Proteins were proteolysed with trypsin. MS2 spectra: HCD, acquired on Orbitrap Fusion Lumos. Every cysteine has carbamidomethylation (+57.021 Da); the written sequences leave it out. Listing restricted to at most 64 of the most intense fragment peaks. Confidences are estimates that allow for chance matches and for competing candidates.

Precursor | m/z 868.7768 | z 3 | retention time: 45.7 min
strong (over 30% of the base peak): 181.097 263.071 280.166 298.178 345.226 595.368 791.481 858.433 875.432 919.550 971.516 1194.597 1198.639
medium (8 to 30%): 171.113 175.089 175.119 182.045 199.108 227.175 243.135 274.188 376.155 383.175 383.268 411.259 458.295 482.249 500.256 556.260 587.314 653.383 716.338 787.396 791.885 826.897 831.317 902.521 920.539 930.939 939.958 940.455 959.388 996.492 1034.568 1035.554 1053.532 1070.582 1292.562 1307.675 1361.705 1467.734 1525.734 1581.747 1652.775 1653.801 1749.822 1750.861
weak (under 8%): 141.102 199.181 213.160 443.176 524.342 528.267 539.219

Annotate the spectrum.
| m/z | ion |
|---|---|
| 875.432 | y16²⁺ |
| 791.481 | y7 |
| 919.550 | y8 |
| 298.178 | int. PTV |
| 1194.597 | y10 |
| 280.166 | int. PTV-H2O |
| 345.226 | y3 |
| 181.097 | int. PT-H2O |
| 595.368 | y5 |
| 199.108 | int. PT |
| 1749.822 | y16 |
| 411.259 | int. PTVI |
| 175.119 | y1 |
| 1034.568 | y9 |
| 482.249 | b5-H2O |
| 1307.675 | y11 |
| 930.939 | y17-H2O²⁺ |
| 1581.747 | y14 |
| 940.455 | y17²⁺ isotope |
| 227.175 | int. IL |
| 996.492 | y18²⁺ |
| 171.113 | int. AV |
| 826.897 | y15²⁺ |
| 902.521 | y8-NH3 |
| 1652.775 | y15 |
| 1467.734 | y12 |
| 500.256 | b5 |
| 383.175 | b4-H2O |
| 175.089 | a2 |
| 243.135 | int. LE |
| 939.958 | y17²⁺ |
| 274.188 | y2 |
| 653.383 | int. PTVILE |
| 213.160 | int. VI |
| 524.342 | int. PTVIL |
| 199.181 | int. IL-CO |

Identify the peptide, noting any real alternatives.
#1 MAPTVILEPAGGCLCDQPVHIAVR (very strong)

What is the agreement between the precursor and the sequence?
Calc. m/z 868.7747, error +2.4 ppm.

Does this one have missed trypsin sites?
The peptide contains none.

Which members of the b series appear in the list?
b5.